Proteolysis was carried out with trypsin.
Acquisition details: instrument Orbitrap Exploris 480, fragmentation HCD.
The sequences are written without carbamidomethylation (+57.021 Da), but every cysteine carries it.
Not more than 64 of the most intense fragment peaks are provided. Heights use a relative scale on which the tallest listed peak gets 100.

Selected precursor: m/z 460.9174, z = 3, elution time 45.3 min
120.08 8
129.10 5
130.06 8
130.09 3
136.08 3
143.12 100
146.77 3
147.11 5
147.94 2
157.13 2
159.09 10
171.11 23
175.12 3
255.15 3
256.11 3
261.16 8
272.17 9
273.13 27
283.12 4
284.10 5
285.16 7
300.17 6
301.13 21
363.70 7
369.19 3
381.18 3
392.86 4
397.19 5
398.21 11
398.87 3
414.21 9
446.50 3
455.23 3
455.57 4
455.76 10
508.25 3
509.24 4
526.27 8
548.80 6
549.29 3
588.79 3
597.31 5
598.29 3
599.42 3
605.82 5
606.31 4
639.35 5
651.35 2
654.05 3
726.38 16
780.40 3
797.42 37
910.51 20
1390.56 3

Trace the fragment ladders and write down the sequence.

The precursor is at m/z 460.9174, its charge is 3+, and its neutral mass is 1379.730 Da.

From the C-terminus, the y series, with water plus one proton (19.018) as its origin:
y1 147.11: +128.09 = K
y2 261.16: +114.05 = N
y3 398.21: +137.05 = H
y4 526.27: +128.06 = Q
y5 639.35: +113.08 = L/I
y6 726.38: +87.03 = S
y7 797.42: +71.04 = A
y8 910.51: +113.09 = L/I
Spacing between the final y ion and MH+: 470.23 = an open gap

b ladder, read from the N-terminal end, beginning with a proton (1.007):
b2 171.11: +170.10 = a mass that would fit A + V, or G + L/I
b3 285.16: +114.05 = N

Between the cleavages of b 285.16 and y 910.51, by the precursor mass: 186.07 = W

Together the steps give <170.10>NWLASLQHNK, with each open stretch written as its mass. Read L as L or I.

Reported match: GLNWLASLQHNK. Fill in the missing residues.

The gap of 170.10 is GL, calculated 170.106.
Peptide mass: 1379.731 Da (calculated).

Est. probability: 99%
Labelled peaks:
147.11  y1
261.16  y2
398.21  y3
526.27  y4
639.35  y5
726.38  y6
363.70  y6(2+)
797.42  y7
910.51  y8
455.76  y8(2+)
548.80  y9(2+)
605.82  y10(2+)
171.11  b2
285.16  b3
129.10  y1-H2O
130.09  y1-NH3
381.18  y3-NH3
509.24  y4-NH3
780.40  y7-NH3
597.31  y10-NH3(2+)
143.12  a2
272.17  internal WL-CO
273.13  internal NW-CO
300.17  internal WL
301.13  internal NW
414.21  internal LNW
159.09  immonium W